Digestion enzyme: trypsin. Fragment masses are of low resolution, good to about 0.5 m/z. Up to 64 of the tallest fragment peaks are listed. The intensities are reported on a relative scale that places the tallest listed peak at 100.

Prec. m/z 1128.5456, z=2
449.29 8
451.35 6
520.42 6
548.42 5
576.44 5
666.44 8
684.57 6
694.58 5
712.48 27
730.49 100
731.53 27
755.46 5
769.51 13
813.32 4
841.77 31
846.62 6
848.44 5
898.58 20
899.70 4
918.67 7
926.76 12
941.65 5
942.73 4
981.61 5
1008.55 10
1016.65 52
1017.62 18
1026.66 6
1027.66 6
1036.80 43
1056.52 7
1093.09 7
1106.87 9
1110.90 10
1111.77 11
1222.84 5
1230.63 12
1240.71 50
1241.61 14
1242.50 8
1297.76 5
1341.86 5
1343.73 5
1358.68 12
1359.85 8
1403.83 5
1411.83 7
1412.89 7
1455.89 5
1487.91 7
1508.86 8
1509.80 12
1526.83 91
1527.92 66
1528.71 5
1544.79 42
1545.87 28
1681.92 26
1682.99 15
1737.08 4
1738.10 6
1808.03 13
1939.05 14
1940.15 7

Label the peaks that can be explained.
y3 +MYK(+8.01)	449.29
y4 +A	520.42
y6 +PL	730.49
y9 +GND	1016.65
y11 +VD	1230.63
y12 +Q	1358.68
y13 +E	1487.91
y14 +G	1544.79
y15 +H	1681.92
y15 2+	841.77
y17 2+ +GI	926.76
y19 2+ +GY	1036.80
y20 2+ +L	1093.09
b7	712.48
b8 +G	769.51
b9 +E	898.58
b10 +Q	1026.66
b12 +VD	1240.71
b13 +G	1297.76
b14 +N	1411.83
b15 +D	1526.83
b17 +PL	1737.08
b18 +A	1808.03
b19 +M	1939.05
y8-H2O	941.65
y12-NH3	1341.86
b7-H2O	694.58
b10-H2O	1008.55
b12-H2O	1222.84
b15-H2O	1508.86
b15-NH3	1509.80
a7	684.57
y6 M+1	731.53
b9 M+1	899.70
y9 M+1	1017.62
b12 M+1	1241.61
y12 M+1	1359.85
b14 M+1	1412.89
b15 M+1	1527.92
y14 M+1	1545.87
y15 M+1	1682.99
b19 M+1	1940.15

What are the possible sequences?
1. ALGYGIHGEQVDGNDPLAMYK(+8.01) (prob. 0.99)

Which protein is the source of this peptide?
2-oxoisovalerate dehydrogenase subunit alpha (NWMN_1423, A0A0H3K8A9), residues 201 to 221.